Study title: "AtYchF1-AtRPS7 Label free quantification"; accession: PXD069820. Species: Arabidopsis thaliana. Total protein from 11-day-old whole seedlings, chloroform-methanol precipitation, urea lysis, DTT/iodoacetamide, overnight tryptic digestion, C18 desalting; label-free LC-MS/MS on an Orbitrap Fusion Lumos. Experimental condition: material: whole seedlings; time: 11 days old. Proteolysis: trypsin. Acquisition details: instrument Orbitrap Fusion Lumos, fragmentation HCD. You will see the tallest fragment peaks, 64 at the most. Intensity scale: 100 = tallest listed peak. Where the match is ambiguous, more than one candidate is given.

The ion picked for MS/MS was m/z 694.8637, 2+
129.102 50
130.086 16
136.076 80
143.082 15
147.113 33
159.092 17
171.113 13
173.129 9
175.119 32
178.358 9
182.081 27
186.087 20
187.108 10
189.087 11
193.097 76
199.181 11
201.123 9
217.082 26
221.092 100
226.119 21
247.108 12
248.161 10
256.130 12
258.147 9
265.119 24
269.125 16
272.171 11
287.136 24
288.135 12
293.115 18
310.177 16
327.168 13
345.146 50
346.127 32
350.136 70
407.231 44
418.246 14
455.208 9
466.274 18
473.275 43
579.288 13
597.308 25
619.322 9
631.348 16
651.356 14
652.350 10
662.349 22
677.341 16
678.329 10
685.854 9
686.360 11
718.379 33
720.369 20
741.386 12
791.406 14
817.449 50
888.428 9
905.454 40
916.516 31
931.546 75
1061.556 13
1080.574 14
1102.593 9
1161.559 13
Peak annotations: 129.10 [y1-H2O], 130.09 [y1-NH3], 147.11 [y1], 159.09 [imm(W)], 186.09 [b2], 248.16 [y2], 256.13 [int(GTP)], 269.13 [b3-H2O], 287.14 [b3], 327.17 [int(TPQ)], 455.21 [b4-H2O], 473.28 [y4], 631.35 [y6], 685.85 [prec-H2O++], 686.36 [prec-NH3++], 718.38 [y7], 817.45 [y8], 916.52 [y9], 1102.59 [y10]
Candidate: ANTWVVSGTPQTK
Confidence in the match: confident
Molecular formula: C61H97N17O20
Calculated monoisotopic mass: 1387.7096 Da
Mass error: +2.4 ppm
Matched intensity: 28%
Backbone bonds with an ion: 9 of 12
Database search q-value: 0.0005
Source protein: Nascent polypeptide-associated complex subunit beta (At1g73230, Q9CAT7)
Position in protein: 79-91
Protein's organism: Arabidopsis thaliana
Peptide ends: one end was not made by the enzyme
Residues whose order the peaks leave open: A1-N2, G8-T9, P10-Q11